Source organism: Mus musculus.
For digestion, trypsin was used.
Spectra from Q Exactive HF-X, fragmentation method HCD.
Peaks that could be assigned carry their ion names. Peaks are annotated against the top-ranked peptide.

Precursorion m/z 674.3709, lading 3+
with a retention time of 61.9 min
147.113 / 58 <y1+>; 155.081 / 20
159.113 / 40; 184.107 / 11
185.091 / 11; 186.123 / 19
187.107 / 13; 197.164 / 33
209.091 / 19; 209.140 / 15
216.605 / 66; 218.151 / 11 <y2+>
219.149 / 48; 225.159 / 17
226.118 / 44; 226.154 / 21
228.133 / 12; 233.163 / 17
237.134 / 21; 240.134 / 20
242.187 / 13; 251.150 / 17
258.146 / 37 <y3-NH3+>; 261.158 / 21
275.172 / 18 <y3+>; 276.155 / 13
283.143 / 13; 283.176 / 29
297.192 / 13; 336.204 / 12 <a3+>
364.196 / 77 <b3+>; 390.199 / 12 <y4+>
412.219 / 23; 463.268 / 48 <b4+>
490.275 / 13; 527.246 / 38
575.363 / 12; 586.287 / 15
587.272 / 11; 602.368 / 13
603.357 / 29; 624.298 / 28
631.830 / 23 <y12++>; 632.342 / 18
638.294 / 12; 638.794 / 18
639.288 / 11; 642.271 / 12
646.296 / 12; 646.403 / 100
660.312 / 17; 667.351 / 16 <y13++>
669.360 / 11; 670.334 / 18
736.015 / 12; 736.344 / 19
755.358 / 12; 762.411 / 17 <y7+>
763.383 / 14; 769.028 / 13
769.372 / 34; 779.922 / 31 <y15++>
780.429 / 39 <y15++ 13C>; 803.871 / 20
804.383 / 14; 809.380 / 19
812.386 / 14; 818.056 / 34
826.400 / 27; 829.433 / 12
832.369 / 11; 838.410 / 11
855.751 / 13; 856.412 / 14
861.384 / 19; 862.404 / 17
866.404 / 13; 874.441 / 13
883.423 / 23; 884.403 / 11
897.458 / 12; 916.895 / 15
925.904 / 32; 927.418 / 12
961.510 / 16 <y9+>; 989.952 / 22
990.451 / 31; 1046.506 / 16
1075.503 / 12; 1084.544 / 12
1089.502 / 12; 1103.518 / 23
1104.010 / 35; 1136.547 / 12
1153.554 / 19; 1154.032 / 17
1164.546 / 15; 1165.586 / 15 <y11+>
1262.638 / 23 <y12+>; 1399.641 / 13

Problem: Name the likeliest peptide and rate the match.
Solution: (ac)-ALHVPKAPGFAQMLKDGAK (near certain, 99%)

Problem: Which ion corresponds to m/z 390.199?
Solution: m/z 390.199 is identified as y4+, representing the last 4 residues (DGAK), charge 1+.

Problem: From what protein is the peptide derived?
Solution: T-complex protein 1 subunit theta (Cct8, P42932), residues 2 to 20; the same sequence is also encoded elsewhere (other genes: 1).

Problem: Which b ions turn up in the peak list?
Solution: b3 and b4.